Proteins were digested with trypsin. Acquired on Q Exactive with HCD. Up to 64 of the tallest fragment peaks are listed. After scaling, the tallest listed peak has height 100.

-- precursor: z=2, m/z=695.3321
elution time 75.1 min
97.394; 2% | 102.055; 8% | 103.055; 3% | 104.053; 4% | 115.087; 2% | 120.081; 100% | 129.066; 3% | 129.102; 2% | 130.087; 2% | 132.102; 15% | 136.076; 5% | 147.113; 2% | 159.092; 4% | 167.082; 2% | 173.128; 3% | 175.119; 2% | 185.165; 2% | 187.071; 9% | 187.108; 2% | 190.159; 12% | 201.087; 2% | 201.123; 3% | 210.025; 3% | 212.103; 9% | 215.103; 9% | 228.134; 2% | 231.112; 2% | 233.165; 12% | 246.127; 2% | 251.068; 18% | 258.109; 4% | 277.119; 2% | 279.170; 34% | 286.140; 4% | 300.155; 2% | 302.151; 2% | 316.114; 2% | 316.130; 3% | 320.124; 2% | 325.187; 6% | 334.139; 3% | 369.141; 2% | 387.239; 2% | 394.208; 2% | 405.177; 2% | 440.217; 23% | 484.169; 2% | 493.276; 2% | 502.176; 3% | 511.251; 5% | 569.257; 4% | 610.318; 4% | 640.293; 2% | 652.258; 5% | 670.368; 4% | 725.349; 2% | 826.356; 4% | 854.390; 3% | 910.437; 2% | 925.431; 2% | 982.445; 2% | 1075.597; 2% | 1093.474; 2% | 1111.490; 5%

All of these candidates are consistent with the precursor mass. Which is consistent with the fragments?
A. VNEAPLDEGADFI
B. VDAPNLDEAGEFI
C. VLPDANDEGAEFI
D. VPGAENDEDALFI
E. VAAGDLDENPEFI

Choose B, VDAPNLDEAGEFI. Matching the b and y ions to the spectrum gives 5 for A, 10 for B, 7 for C, 4 for D and 4 for E.

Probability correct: 99%
Marked peaks: {"120.08": "imm. F", "279.17": "y_2", "440.22": "int PNLD", "132.10": "y_1", "187.07": "int DA", "215.10": "b_2", "212.10": "int PN", "102.06": "imm. E", "325.19": "int PNL", "1111.49": "b_11", "258.11": "int EAG", "610.32": "b_6", "286.14": "b_3", "569.26": "int PNLDE", "334.14": "int GEF", "854.39": "b_8", "316.13": "int GEF-H2O", "129.07": "int AG", "982.45": "b_10", "725.35": "b_7", "640.29": "int PNLDEA", "187.11": "a_2", "405.18": "int AGEF", "925.43": "b_9", "316.11": "int DEA", "228.13": "int NL", "277.12": "int EF", "1093.47": "b_11-H2O", "201.09": "int EA"}